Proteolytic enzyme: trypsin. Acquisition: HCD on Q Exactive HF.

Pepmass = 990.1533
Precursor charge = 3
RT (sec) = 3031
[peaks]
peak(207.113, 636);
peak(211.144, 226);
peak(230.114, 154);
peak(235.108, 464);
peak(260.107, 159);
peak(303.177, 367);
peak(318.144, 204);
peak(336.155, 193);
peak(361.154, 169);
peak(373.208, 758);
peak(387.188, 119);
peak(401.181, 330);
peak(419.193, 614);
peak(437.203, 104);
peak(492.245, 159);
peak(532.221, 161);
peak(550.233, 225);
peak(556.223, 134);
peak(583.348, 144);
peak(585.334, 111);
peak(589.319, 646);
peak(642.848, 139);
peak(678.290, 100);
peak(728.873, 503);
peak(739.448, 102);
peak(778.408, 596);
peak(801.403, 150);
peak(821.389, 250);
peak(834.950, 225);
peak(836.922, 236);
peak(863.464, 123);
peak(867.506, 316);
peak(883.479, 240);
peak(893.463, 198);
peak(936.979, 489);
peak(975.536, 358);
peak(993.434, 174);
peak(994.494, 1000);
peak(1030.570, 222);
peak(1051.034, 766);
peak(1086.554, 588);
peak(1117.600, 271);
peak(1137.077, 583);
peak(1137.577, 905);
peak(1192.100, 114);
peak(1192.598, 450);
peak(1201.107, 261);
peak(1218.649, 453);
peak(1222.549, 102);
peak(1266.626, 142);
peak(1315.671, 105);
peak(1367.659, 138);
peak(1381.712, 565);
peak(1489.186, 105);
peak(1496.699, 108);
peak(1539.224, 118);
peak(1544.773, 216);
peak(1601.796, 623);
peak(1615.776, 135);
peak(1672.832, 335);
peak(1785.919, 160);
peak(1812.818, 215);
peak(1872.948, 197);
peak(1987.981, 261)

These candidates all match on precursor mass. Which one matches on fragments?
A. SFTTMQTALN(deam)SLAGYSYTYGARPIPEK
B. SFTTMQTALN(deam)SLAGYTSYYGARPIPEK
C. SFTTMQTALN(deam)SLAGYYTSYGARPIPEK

Answer: C
The number of matched b and y ions is 26 for A, 26 for B and 28 for C.

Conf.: confident
Matched peaks: 207.113 a2, 211.144 internal-PI, 230.114 internal-QT, 235.108 b2, 260.107 internal-MQ, 318.144 b3-18, 336.155 b3, 361.154 internal-TMQ, 373.208 y3, 387.188 internal-ALN(deam)S, 419.193 b4-18, 437.203 b4, 550.233 b5-18, 583.348 y5, 678.290 b6-18, 739.448 y6, 801.403 y14^2+, 836.922 y15^2+, 867.506 y8, 893.463 y16^2+, 936.979 y17^2+, 994.494 y18^2+, 1030.570 y9, 1051.034 y19^2+, 1086.554 y20^2+, 1117.600 y10, 1137.077 y21^2+, 1137.577 y21^2+ 13C, 1192.100 y22-18^2+, 1192.598 y22-17^2+, 1201.107 y22^2+, 1218.649 y11, 1266.626 y23^2+, 1367.659 b13, 1381.712 y12, 1544.773 y13, 1601.796 y14, 1672.832 y15, 1785.919 y16, 1872.948 y17, 1987.981 y18